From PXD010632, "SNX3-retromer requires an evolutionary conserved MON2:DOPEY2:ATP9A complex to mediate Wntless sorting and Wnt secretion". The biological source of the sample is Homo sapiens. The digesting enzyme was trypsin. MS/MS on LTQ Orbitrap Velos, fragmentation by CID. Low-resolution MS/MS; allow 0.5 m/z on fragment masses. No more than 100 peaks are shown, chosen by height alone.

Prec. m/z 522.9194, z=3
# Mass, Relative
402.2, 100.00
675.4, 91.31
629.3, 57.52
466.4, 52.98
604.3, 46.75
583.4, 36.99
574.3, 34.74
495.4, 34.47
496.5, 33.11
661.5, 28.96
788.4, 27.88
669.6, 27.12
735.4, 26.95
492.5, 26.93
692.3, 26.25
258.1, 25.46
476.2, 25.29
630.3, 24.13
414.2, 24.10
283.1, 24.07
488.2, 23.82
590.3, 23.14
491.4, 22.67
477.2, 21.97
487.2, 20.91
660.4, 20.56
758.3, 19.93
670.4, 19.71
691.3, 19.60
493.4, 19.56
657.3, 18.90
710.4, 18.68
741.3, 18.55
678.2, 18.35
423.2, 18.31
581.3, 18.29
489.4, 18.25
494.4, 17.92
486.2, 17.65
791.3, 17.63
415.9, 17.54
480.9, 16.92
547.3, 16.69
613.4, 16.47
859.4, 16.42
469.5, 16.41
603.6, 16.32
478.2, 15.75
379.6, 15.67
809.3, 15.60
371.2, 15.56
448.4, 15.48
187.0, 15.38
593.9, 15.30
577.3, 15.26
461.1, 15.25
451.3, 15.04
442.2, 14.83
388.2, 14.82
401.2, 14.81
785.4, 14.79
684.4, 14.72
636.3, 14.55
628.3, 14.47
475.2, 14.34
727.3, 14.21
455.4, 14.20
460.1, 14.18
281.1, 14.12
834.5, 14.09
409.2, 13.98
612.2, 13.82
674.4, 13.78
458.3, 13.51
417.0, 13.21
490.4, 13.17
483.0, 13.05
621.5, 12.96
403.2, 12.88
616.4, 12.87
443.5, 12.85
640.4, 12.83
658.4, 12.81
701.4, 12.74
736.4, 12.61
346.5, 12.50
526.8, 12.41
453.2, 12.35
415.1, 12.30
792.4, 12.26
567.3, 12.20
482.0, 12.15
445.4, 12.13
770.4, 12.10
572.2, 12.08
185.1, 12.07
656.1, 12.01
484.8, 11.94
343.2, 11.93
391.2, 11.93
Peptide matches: {"EGR(+10)LEDVENLGC(cam)R(+10)": 0.99}
PTMs: a heavy SILAC label on R3, carbamidomethylation on C12 and a heavy SILAC label on R13; Formula: C49[13C]12H103N13[15N]8O24S; Monoisotopic mass: 1565.7371 Da; Precursor error: -0.5 ppm; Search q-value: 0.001; Precursor neutral mass: 1565.736 Da; Residues whose order the peaks leave open: E1-G2, R3-L4, E5-D6, G11-C12
Annotation: 402.2: y3; 629.3: y5; 466.4: b4; 583.4: b10++; 574.3: b10-H2O++; 630.3: y5 isotope; 758.3: y6; 710.4: b6; 809.3: b7; 187.0: b2; 403.2: y3 isotope; 526.8: b9++; 185.1: y1